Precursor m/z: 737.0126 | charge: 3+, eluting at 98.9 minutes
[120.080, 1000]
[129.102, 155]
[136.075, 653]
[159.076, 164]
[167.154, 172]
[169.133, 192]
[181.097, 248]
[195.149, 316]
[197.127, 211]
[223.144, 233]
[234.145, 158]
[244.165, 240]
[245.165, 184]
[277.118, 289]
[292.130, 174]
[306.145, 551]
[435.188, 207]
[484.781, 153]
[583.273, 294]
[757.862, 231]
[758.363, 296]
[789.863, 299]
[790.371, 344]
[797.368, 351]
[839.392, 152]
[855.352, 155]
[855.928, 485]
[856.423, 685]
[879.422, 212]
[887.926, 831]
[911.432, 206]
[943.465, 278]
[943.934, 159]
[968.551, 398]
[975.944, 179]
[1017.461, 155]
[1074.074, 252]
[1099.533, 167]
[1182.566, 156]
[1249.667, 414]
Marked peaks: 120.080 is imm F, 887.926 is y15^2, 856.423 is y15-CH4SO^2 M+1, 306.145 is b3, 855.928 is y15-CH4SO^2, 790.371 is y13^2 M+1, 789.863 is y13^2, 758.363 is y13-CH4SO^2 M+1, 244.165 is y2, 757.862 is y13-CH4SO^2, 435.188 is b4, 1099.533 is y9, 159.076 is b2, 943.934 is y16-NH3^2, 1182.566 is y10-CH4SO, 129.102 is y1-H2O, 1017.461 is y17-NH3^2, 839.392 is y14^2
Assignment: TGFEPVFNAM[+15.9949]WNALM[+15.9949]HSPK (90%)
Modifications: oxidation on M10 and oxidation on M15; Theoretical neutral mass: 2208.0132 Da; Precursor mass error: +1.2 ppm; Cleavages seen: 7 of 18; Observed mass: 2208.016 Da

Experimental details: Recorded for this sample: organism: Saccharomyces cerevisiae. Proteins were digested with trypsin. The method of fragmentation was HCD.